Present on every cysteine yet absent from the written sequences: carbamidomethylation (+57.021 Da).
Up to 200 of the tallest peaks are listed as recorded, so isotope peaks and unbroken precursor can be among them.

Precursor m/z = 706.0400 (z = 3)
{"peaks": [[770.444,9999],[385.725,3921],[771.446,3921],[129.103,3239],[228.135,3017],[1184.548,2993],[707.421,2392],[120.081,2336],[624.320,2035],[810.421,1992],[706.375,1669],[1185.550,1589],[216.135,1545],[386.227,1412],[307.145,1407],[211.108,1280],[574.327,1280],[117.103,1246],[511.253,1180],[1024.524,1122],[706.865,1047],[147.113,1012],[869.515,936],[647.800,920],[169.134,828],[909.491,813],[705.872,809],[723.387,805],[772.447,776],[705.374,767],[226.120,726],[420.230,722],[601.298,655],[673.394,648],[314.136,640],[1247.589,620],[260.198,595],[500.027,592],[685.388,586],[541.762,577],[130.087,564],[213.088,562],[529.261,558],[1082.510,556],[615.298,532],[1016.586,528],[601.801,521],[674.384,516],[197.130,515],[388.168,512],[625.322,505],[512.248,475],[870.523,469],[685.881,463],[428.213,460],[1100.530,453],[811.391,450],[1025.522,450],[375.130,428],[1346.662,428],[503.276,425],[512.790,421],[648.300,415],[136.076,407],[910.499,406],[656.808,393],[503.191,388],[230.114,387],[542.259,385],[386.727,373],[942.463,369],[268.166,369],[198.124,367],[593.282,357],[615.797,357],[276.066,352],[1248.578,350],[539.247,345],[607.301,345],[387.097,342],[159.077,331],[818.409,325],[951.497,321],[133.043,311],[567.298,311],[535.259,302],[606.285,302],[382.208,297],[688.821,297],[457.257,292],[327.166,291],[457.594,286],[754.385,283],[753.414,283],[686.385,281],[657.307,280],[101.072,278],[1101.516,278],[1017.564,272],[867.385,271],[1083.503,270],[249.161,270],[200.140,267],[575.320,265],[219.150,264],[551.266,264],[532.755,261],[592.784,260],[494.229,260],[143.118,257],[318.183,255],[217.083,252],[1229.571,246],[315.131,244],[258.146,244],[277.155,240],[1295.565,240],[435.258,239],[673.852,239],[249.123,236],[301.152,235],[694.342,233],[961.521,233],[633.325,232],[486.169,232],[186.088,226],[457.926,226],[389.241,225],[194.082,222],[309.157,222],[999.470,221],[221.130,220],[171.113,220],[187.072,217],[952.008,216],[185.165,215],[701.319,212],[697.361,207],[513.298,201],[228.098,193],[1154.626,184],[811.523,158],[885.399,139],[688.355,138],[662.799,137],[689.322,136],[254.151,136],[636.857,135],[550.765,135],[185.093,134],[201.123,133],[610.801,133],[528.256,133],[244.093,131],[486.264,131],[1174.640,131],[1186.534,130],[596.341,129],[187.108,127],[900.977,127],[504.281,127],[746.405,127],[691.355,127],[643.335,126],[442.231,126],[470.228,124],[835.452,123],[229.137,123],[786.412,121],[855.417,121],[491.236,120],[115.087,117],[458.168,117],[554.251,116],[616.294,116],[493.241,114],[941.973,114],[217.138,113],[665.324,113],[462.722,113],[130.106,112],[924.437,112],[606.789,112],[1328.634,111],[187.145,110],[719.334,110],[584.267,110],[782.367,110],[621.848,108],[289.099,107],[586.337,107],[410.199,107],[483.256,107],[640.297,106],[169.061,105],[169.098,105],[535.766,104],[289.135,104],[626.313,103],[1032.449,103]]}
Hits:
1. SKPDTPQTSGTFVPVANELK [0.99]
Modified residues: none; Calculated monoisotopic mass: 2115.0848 Da; Mass error: +6.3 ppm; Intensity explained: 50%; From protein: Unconventional myosin-Id (MYO1D, O94832); Precursor neutral mass: 2115.098 Da; Order not fixed by the main ion series: S1-K2, P3-D4
Ions assigned: y1 (147.113) | y2 (260.198) | y3 (389.241) | y4 (503.276) | y5 (574.327) | y6 (673.394) | y7 (770.444) | y7++ (385.725) | y8 (869.515) | y8++ (435.258) | y9 (1016.586) | y11 (1174.640) | b2 (216.135) | b4 (428.213) | b5 (529.261) | b6 (626.313) | b7 (754.385) | b8 (855.417) | b9 (942.463) | b10 (999.470) | b11 (1100.530) | b11++ (550.765) | b12 (1247.589) | b13 (1346.662) | y1-H2O (129.103) | y1-NH3 (130.087) | y4-NH3 (486.264) | y7-NH3 (753.414) | y18-H2O++ (941.973) | b2-H2O (198.124) | b4-H2O (410.199) | b5-H2O (511.253) | b9-H2O (924.437) | b9-H2O++ (462.722) | b10-H2O++ (491.236) | b11-H2O (1082.510) | b11-H2O++ (541.762) | b12-H2O (1229.571) | b12-H2O++ (615.298) | b13-H2O (1328.634) | b13-NH3++ (665.324) | internal VA-CO (143.118) | internal GT (159.077) | internal VP-CO (169.134) | internal VA (171.113) | internal PD-CO (185.093) | internal AN (186.088) | internal VP (197.130) | internal PD (213.088) | internal DT (217.083) | internal TF-CO (221.130) | internal PQ (226.120) | internal QT (230.114) | internal NE (244.093) | internal TF (249.123) | internal PVA (268.166) | internal TPQ-H2O (309.157) | internal PDT (314.136) | internal ANE (315.131) | internal TPQ (327.166) | internal PVAN (382.208) | internal KPDT (442.231) | internal PDTPQ (539.247) | internal PDTPQT (640.297) | immonium Q (101.072) | immonium F (120.081) | y1-H2O iso1 (130.106) | b2 iso1 (217.138) | y7++ iso1 (386.227) | y7++ iso2 (386.727) | y4 iso1 (504.281) | b11-H2O++ iso1 (542.259) | b12-H2O++ iso1 (615.797) | b12-H2O++ iso2 (616.294) | y7 iso1 (771.446) | y7 iso2 (772.447) | y8 iso1 (870.523)
Likely interfering peptide: VQCDVSVGFICK (2+), giving b2 (228.135) | y2 (307.145) | b3 (388.168) | y3 (420.230) | b4 (503.191) | y4 (567.298) | y5 (624.320) | y6 (723.387) | y7 (810.421) | y8 (909.491) | y9 (1024.524) | y10 (1184.548)

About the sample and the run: Sample organism: Homo sapiens. Note that fragmentation was by HCD.